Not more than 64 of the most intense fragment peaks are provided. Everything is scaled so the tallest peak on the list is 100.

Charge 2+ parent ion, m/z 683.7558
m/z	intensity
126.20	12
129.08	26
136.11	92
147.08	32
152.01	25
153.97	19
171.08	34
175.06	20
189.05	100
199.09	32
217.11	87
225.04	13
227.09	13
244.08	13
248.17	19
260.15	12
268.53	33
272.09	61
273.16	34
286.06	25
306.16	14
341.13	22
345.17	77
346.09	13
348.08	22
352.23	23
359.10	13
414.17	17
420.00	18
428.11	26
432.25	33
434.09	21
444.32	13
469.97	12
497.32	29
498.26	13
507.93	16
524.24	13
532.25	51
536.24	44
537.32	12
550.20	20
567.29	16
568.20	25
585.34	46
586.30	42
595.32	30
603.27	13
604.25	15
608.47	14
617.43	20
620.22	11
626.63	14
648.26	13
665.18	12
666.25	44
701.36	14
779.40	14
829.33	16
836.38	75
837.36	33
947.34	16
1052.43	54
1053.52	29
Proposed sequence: SESEGS[Phospho]DYSPTK
ID confidence: probable
Could also be: SESEGSDYS[Phospho]PTK, unlikely
Modifications: phosphorylation on S6 | Explained intensity: 45% | Taxon: Mus musculus | Residues the ladder does not order: S1-E2, E4-D7
Annotation, assuming the first: 147.08 -> y1+, 248.17 -> y2+, 345.17 -> y3+, 432.25 -> y4+, 595.32 -> y5+, 532.25 -> y9++, 217.11 -> b2+, 129.08 -> y1-H2O+, 779.40 -> y7-H3PO4+, 836.38 -> y8-H3PO4+, 1052.43 -> y10-H3PO4+, 199.09 -> b2-H2O+, 286.06 -> b3-H2O+, 189.05 -> a2+, 136.11 -> Y immonium, 837.36 -> y8-H3PO4+ 13C, 1053.52 -> y10-H3PO4+ 13C

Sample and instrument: Sample organism: Mus musculus. The experiment used Orbitrap Fusion Lumos as its mass spectrometer. The fragment scans are low resolution (about ±0.5 m/z).